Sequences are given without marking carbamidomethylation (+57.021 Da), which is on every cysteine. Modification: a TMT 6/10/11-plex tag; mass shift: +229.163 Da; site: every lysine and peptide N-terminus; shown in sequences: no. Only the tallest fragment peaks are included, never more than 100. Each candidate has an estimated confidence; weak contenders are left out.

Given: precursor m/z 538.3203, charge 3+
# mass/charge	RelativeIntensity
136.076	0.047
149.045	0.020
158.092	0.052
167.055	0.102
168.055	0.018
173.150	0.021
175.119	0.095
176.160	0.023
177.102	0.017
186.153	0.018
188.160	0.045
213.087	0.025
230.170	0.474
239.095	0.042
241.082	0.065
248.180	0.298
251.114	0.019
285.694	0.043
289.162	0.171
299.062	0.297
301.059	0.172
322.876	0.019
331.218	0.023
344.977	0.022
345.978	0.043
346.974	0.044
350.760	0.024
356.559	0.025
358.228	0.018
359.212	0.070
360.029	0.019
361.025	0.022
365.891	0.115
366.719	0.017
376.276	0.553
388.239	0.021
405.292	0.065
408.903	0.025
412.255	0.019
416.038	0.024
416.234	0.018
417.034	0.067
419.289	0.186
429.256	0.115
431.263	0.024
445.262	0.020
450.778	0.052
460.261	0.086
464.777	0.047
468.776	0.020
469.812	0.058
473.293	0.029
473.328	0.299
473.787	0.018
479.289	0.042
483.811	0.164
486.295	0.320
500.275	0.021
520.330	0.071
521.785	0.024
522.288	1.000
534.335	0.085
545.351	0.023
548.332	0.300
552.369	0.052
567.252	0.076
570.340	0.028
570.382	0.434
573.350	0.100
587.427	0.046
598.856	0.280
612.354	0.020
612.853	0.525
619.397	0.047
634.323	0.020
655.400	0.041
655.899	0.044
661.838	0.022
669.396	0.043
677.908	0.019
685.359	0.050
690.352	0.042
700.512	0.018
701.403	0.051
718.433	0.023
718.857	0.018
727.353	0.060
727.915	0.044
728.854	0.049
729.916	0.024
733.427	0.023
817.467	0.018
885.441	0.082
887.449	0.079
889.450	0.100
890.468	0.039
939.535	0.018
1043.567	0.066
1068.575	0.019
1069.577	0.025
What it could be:
* ETLQRADPPK [near certain, 99%]
Modified residues: only the fixed ones
Chemical formula: C65[13C]8H123N17[15N]2O21
Share of listed intensity explained: 38%
Cleavages seen: 9 of 9
Precursor neutral mass: 1611.939 Da
Assigned peaks: 522.29 -> b7++, 376.28 -> y1, 230.17 -> whole tag, 570.38 -> y3, 473.33 -> y2, 429.26 -> b5++, 573.35 -> b3, 460.26 -> b2, 359.21 -> b1, 1043.57 -> b7, 552.37 -> y3-H2O, 701.40 -> b4, 464.78 -> b6++, 285.69 -> y3++, 545.35 -> a3, 331.22 -> a1

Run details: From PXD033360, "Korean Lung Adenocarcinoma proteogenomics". Sample species: Homo sapiens. Experimental condition: material: lung tissue; clinical group: never-smoker lung adenocarcinoma without EGFR or ALK alteration; extract: tryptic peptides, high-pH reversed-phase fraction, global proteome; fraction: 9. enzyme=trypsin. Fragmentation was carried out by HCD, with Q Exactive as the instrument.